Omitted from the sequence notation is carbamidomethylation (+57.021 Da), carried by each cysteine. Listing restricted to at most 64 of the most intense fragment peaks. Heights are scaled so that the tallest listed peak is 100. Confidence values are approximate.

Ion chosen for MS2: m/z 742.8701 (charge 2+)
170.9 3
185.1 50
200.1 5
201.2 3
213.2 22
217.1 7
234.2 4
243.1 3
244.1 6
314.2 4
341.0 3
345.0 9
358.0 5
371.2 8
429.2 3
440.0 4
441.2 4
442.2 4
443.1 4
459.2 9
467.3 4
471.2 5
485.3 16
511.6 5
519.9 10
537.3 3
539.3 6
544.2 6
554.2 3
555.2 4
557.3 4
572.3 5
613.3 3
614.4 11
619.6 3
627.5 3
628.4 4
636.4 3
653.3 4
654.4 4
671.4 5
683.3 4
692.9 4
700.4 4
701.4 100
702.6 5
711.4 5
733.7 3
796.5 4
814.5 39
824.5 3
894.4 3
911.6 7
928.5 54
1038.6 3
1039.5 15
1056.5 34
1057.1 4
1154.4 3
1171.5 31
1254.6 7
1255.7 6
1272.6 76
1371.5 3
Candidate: LVTDQNISENWR(+10.01)
Chance of being right: 0.99
PTMs: a heavy SILAC label on R12; Intensity explained: 76%; Backbone bonds with an ion: 10 of 11; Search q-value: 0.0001; Source protein: Low molecular weight phosphotyrosine protein phosphatase (ACP1, P24666); Species: Homo sapiens; Precursor neutral mass: 1483.726 Da
Fragment annotation: 185.1 (y1) | 371.2 (y2) | 485.3 (y3) | 614.4 (y4) | 701.4 (y5) | 814.5 (y6) | 928.5 (y7) | 1056.5 (y8) | 1171.5 (y9) | 1272.6 (y10) | 213.2 (b2) | 314.2 (b3) | 429.2 (b4) | 557.3 (b5) | 671.4 (b6) | 467.3 (y3-H2O) | 683.3 (y5-H2O) | 796.5 (y6-H2O) | 1038.6 (y8-H2O) | 1039.5 (y8-NH3) | 519.9 (y8-H2O++) | 1254.6 (y10-H2O) | 539.3 (b5-H2O) | 653.3 (b6-H2O) | 702.6 (y5 isotope)

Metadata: The sample was obtained from Homo sapiens. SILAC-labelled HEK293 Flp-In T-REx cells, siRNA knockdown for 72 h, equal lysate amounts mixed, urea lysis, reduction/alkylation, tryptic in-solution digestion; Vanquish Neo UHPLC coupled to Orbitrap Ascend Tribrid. Sample conditions: strain: HEK293 Flp-In T-REx; material: whole cell lysate; medium: SILAC DMEM high glucose with 10% dialyzed FBS; time: 72 h after siRNA transfection; silac mix: TRABD siRNA versus non-targeting siRNA. Proteolysis was carried out with trypsin. Run on Orbitrap Ascend, fragmented with HCD. Expect fragment mass errors of up to 0.5 m/z.